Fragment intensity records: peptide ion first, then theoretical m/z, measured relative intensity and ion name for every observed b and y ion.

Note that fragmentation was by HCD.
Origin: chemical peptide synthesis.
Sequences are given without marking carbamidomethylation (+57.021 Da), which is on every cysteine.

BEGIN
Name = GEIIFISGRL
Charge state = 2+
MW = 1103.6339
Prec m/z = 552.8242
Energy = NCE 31
692.409; 1.00 y6
300.155; 0.53 b3
545.341; 0.40 y5
805.493; 0.40 y7
432.257; 0.30 y4
187.071; 0.19 b2
413.239; 0.11 b4
345.224; 0.10 y3
560.308; 0.06 b5
918.577; 0.06 y8
346.708; 0.01 y6(2+)
END

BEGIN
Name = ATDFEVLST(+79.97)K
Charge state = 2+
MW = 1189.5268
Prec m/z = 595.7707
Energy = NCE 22
1018.449; 1.00 y8
173.092; 0.44 b2
627.311; 0.42 y5
903.422; 0.42 y7
528.243; 0.36 y4
756.354; 0.36 y6
415.159; 0.26 y3
288.119; 0.21 b3
663.298; 0.18 b6
564.230; 0.16 b5
776.383; 0.16 b7
560.252; 0.15 y9(2+)
147.113; 0.10 y1
435.187; 0.10 b4
509.728; 0.05 y8(2+)
1119.497; 0.05 y9
328.127; 0.03 y2
END

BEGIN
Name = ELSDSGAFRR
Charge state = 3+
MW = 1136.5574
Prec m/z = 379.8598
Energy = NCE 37
347.193; 1.00 y6(2+)
175.119; 0.64 y1
448.223; 0.42 y8(2+)
303.677; 0.15 y5(2+)
404.707; 0.14 y7(2+)
275.166; 0.05 y4(2+)
478.288; 0.04 y3
606.347; 0.04 y5
549.326; 0.03 y4
693.379; 0.03 y6
243.134; 0.02 b2
330.166; 0.02 b3
331.220; 0.02 y2
504.765; 0.02 y9(2+)
END

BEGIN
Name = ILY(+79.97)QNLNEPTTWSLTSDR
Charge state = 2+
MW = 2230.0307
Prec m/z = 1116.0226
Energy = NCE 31
1163.569; 1.00 y10
1406.655; 0.36 y12
678.342; 0.26 y6
470.205; 0.25 b3
1292.612; 0.25 y11
478.226; 0.18 y4
712.307; 0.17 b5
864.421; 0.17 y7
227.175; 0.14 b2
175.119; 0.12 y1
598.264; 0.12 b4
965.469; 0.10 y8
1519.739; 0.10 y13
1633.782; 0.10 y14
377.178; 0.09 y3
825.391; 0.09 b6
1068.476; 0.09 b8
591.310; 0.08 y5
1066.516; 0.07 y9
290.146; 0.03 y2
939.434; 0.03 b7
END

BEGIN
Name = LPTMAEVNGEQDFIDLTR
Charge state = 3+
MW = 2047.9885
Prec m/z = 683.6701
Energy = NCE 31
504.278; 1.00 y4
389.251; 0.72 y3
617.362; 0.72 y5
879.457; 0.55 y7
764.430; 0.54 y6
643.312; 0.49 b6
742.380; 0.35 b7
1007.516; 0.31 y8
514.269; 0.18 b5
913.445; 0.17 b9
856.423; 0.12 b8
175.119; 0.11 y1
1042.487; 0.11 b10
1285.573; 0.10 b12
443.232; 0.09 b4
211.144; 0.08 b2
654.315; 0.07 y11(2+)
1193.580; 0.07 y10
312.192; 0.06 b3
276.167; 0.04 y2
1170.546; 0.03 b11
END

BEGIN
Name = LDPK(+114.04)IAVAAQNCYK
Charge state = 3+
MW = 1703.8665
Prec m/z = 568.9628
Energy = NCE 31
854.383; 1.00 y7
738.885; 0.92 y12(2+)
783.345; 0.88 y6
712.308; 0.50 y5
229.118; 0.48 b2
584.250; 0.45 y4
752.430; 0.45 b6
953.451; 0.22 y8
568.309; 0.19 b4
1024.488; 0.19 y9
470.207; 0.17 y3
310.176; 0.13 y2
851.499; 0.13 b7
392.176; 0.11 y6(2+)
1137.572; 0.11 y10
681.393; 0.10 b5
147.113; 0.09 y1
376.719; 0.08 b6(2+)
356.658; 0.06 y5(2+)
922.536; 0.06 b8
427.695; 0.05 y7(2+)
341.200; 0.04 b5(2+)
690.359; 0.04 y11(2+)
426.253; 0.03 b7(2+)
END

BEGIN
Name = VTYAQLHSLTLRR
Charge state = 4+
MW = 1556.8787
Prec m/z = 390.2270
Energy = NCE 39
175.119; 1.00 y1
441.767; 0.57 y7(2+)
597.857; 0.52 y10(2+)
498.309; 0.40 y8(2+)
373.238; 0.25 y6(2+)
745.468; 0.21 y6
562.338; 0.19 y9(2+)
201.123; 0.14 b2
882.527; 0.08 y7
294.847; 0.07 y7(3+)
444.304; 0.07 y3
658.436; 0.07 y5
679.389; 0.06 y11(2+)
273.180; 0.03 y4(2+)
329.722; 0.03 y5(2+)
249.161; 0.02 y6(3+)
995.611; 0.02 y8
398.907; 0.01 y10(3+)
END

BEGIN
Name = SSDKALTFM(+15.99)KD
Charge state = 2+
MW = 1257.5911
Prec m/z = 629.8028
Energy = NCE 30
262.140; 1.00 y2
657.291; 0.74 y5
489.230; 0.66 b5
602.314; 0.62 b6
841.412; 0.58 y7
997.466; 0.41 b9
556.244; 0.39 y4
850.430; 0.39 b8
409.175; 0.38 y3
770.375; 0.38 y6
485.257; 0.32 y8(2+)
542.771; 0.30 y9(2+)
418.193; 0.25 b4
703.362; 0.25 b7
134.045; 0.17 y1
586.287; 0.17 y10(2+)
290.098; 0.15 b3
175.071; 0.13 b2
329.149; 0.13 y5(2+)
END